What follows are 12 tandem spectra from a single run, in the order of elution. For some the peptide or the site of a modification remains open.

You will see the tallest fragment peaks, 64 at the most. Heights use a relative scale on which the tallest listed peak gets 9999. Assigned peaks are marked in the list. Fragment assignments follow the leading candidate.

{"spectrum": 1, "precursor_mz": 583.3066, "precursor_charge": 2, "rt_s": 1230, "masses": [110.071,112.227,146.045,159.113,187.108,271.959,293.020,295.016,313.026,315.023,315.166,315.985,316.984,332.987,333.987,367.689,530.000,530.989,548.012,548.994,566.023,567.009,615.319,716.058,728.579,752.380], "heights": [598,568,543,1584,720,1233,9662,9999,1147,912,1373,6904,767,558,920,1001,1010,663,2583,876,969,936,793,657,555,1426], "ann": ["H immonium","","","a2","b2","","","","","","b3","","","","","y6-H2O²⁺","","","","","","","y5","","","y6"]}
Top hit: SVQVHTTTHR, 85%
Cleavages seen: 4 of 9

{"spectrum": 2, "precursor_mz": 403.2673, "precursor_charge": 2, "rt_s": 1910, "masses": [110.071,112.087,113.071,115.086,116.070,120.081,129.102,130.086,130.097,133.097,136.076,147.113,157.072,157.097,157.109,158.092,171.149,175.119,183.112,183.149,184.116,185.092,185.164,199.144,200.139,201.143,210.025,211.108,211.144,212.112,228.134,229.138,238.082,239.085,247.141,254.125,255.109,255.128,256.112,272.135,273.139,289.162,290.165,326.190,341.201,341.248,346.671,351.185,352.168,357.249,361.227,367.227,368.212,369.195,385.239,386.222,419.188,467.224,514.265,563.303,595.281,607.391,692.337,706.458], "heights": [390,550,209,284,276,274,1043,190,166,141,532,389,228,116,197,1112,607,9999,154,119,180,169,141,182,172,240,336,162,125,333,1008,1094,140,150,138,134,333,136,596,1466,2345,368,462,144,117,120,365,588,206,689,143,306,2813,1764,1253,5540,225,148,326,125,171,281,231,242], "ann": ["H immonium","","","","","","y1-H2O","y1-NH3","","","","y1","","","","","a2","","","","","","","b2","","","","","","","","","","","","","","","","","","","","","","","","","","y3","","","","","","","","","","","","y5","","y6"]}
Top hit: VVLHPIK, 50%

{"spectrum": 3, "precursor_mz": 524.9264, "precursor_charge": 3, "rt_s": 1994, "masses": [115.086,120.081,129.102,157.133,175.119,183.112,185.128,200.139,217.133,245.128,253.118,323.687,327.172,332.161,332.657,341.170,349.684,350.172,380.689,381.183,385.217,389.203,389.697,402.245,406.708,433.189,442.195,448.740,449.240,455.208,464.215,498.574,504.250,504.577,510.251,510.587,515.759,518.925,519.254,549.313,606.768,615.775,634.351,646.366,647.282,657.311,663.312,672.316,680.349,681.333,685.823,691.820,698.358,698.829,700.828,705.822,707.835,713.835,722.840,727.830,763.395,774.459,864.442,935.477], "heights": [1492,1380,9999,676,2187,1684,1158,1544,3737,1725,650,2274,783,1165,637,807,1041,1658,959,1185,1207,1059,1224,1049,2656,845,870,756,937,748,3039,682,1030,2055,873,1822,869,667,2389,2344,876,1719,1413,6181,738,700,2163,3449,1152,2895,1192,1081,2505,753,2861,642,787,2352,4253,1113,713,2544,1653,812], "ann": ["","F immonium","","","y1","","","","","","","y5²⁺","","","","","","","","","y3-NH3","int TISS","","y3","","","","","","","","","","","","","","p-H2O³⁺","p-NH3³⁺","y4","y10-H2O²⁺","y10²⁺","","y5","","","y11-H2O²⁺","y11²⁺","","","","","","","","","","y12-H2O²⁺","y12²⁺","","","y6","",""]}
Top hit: KTISSEDKPFNLR and a calcium ion in place of two protons (+37.947 Da), position not fixed by the fragments, 90%

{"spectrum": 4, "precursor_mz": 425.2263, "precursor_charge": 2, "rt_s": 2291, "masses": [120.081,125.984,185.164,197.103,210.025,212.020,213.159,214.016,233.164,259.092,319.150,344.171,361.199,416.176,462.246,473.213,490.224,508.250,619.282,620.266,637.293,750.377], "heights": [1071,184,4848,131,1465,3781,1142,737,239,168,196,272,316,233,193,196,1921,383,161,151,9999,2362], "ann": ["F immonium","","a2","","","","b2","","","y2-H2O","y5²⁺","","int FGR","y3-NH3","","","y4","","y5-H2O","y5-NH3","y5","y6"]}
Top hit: VLFGREE, 95%
Cleavages seen: 3 of 6

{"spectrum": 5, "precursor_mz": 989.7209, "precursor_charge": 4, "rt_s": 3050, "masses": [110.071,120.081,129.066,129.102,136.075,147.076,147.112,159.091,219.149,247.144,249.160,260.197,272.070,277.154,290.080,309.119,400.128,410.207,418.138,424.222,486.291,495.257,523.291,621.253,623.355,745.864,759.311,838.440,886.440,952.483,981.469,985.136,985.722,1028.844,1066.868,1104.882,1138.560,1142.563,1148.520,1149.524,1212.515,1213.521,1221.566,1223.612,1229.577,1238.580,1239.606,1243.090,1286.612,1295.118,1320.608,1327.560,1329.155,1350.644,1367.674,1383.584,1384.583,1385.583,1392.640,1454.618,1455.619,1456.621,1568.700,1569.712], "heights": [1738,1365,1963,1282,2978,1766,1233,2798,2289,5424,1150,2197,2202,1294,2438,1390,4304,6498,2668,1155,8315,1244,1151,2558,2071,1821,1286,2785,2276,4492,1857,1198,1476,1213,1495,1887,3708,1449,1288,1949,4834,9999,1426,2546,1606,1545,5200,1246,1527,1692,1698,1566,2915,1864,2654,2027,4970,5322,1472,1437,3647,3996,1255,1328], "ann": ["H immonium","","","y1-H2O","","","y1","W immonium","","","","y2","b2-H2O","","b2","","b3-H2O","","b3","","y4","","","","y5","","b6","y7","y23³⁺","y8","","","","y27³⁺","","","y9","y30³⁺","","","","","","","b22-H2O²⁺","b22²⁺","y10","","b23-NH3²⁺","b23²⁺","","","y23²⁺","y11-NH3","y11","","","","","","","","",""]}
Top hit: EC[+57.0215]QLNNLNALEPDHRVESEGGLIQTWNSQHPELK, 90%
Cleavages seen: 16 of 33

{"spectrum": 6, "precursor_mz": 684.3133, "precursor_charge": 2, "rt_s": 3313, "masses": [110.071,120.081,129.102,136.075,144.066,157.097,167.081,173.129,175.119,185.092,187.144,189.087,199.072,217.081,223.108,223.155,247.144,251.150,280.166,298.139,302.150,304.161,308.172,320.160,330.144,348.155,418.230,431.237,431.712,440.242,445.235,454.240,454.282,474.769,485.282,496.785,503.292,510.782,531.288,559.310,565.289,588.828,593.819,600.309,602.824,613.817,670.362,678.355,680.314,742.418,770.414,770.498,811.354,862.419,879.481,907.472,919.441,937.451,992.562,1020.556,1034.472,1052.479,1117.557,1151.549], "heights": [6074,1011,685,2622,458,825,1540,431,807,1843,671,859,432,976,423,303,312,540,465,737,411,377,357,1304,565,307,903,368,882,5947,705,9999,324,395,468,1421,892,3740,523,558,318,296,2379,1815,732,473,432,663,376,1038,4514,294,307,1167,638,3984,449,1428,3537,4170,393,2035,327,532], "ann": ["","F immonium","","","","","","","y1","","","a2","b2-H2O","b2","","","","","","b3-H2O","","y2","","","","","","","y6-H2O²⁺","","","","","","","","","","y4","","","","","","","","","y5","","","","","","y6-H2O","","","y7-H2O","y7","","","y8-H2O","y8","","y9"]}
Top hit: DTVDGW[+15.9949]FNIER, 75%

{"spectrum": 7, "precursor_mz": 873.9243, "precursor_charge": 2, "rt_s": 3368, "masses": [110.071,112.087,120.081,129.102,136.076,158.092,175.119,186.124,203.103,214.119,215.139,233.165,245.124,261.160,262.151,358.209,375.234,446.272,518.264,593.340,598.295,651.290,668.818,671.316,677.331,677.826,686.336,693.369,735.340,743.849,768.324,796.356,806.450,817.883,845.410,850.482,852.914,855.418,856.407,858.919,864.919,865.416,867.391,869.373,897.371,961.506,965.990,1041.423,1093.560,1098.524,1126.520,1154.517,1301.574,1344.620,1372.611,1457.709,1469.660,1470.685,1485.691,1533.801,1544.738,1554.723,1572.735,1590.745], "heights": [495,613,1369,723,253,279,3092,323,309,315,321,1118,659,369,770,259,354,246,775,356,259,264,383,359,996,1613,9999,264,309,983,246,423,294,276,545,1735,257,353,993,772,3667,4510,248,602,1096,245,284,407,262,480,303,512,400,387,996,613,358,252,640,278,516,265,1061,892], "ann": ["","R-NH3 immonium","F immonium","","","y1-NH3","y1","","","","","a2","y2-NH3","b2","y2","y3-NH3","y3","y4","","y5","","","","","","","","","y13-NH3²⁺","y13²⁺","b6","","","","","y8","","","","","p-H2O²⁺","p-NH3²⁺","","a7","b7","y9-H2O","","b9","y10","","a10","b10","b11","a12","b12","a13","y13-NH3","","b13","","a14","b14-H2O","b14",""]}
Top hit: LFDQQNEGSIFAISR with a sodium ion in place of a proton (+21.982 Da) (unlocalised), 90%

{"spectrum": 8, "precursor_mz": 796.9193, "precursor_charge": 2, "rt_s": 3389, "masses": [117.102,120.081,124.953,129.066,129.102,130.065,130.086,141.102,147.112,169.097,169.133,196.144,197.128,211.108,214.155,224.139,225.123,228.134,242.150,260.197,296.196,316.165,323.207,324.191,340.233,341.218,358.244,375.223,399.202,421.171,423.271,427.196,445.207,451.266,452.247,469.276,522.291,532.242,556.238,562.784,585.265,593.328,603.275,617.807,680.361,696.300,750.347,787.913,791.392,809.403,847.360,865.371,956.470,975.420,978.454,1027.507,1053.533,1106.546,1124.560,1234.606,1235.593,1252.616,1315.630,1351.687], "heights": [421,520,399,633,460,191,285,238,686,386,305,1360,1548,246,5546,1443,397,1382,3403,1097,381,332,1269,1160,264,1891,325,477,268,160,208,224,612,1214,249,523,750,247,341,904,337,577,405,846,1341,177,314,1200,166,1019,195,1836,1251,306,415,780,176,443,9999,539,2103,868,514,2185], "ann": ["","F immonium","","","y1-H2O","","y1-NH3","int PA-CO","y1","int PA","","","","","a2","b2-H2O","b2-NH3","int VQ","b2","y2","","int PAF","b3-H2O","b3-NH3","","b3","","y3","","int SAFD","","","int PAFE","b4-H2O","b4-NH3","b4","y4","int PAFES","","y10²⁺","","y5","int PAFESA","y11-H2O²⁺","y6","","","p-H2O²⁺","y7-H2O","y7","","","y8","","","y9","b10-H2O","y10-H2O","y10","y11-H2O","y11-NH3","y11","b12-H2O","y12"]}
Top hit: QIVQPAFESAFDLK, 99%
Cleavages seen: 12 of 13

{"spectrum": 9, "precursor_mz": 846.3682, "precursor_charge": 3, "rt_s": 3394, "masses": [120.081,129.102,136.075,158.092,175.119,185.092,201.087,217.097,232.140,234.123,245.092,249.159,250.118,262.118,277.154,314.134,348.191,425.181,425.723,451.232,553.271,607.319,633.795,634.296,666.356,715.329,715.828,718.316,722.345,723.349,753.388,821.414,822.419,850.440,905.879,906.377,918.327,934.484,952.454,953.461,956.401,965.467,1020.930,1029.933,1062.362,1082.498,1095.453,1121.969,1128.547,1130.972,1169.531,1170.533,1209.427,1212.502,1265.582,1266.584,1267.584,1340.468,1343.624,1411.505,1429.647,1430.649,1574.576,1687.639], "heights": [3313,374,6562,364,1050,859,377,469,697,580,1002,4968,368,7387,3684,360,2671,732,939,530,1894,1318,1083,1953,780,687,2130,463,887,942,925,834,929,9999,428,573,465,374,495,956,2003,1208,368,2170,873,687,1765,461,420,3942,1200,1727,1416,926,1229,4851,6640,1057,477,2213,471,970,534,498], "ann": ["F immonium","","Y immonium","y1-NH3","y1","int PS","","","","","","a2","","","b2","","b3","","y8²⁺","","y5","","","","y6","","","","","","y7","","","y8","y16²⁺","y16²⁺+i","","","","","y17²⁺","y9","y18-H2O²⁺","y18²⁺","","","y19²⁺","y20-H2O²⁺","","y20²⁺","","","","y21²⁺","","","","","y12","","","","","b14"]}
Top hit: IYAMFTNTDDNTYDPSIGAYSR and a sodium ion in place of a proton (+21.982 Da), position not fixed by the fragments, 90%

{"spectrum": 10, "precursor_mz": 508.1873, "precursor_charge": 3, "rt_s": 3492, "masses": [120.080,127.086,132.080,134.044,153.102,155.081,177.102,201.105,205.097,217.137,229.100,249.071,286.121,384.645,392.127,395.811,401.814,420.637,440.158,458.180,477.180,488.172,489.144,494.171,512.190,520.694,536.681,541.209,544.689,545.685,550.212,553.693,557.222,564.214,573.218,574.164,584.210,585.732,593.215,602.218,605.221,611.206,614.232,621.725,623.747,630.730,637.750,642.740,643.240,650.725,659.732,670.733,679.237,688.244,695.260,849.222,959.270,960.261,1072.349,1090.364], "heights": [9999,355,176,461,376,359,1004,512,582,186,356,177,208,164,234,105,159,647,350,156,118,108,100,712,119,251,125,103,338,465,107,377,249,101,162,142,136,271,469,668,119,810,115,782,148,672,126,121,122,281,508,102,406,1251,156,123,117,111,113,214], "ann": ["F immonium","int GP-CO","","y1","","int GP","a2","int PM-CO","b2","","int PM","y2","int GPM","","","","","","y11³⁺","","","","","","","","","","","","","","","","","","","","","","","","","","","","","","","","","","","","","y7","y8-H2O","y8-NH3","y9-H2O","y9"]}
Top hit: FGPMIQC[+57.0215]DLSSDD with a calcium ion in place of two protons (+37.947 Da) (unlocalised), 40%

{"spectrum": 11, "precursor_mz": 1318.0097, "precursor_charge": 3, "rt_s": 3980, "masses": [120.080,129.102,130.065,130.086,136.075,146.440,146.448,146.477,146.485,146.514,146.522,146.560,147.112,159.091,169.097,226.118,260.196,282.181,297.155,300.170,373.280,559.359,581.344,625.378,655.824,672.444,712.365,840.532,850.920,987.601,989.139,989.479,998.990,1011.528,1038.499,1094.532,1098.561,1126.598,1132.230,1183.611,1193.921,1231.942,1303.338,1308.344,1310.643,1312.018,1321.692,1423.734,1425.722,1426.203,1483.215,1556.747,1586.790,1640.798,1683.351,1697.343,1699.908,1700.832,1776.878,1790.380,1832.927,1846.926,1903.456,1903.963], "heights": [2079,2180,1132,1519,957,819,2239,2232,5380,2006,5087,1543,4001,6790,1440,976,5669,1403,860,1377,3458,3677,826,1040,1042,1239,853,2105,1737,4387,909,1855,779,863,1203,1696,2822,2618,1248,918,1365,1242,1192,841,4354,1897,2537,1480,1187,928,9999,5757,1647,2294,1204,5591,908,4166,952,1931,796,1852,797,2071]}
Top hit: no peptide assigned

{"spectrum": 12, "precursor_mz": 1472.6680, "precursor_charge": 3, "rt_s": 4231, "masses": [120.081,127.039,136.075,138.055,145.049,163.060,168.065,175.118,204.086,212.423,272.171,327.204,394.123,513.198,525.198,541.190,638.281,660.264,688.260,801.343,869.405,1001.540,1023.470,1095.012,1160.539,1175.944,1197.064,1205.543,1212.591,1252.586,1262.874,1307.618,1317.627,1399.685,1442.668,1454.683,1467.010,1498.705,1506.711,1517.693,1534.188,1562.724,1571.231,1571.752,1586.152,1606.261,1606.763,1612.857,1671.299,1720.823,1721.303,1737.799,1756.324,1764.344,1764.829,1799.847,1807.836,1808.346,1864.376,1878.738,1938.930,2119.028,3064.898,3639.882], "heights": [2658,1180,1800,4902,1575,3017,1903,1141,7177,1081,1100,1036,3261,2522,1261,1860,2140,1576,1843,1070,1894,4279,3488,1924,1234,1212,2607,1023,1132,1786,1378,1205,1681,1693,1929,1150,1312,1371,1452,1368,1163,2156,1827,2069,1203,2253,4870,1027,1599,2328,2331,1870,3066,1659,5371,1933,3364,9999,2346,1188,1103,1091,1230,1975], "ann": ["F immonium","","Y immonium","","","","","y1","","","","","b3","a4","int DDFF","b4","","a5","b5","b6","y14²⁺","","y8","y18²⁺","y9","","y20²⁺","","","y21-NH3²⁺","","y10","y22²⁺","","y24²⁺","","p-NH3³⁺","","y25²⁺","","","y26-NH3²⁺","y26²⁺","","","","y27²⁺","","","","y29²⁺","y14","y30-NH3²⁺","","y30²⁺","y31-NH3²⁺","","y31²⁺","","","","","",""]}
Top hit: YDDFFLSSTQAQ[+0.9840]QSYLQGFSHNILETSFHSEFEEINR, 70% / YDDFFLSSTQAQQSYLQGFSHNILETSFHSEFEEINR picked at isotope +1, 15% / YDDFFLSSTQAQQ[+0.9840]SYLQGFSHNILETSFHSEFEEINR, 10% / YDDFFLSSTQ[+0.9840]AQQSYLQGFSHNILETSFHSEFEEINR, 5%

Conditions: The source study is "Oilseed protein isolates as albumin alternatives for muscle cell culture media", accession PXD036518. Sample conditions: organism: Glycine max; material: soybean protein isolate; extract: alkaline extraction, acid precipitation, soluble at pH 7.2, ultrafiltration 3 kDa. The enzyme used for digestion was trypsin. Fragmentation by HCD; spectra measured on Orbitrap Exploris 480.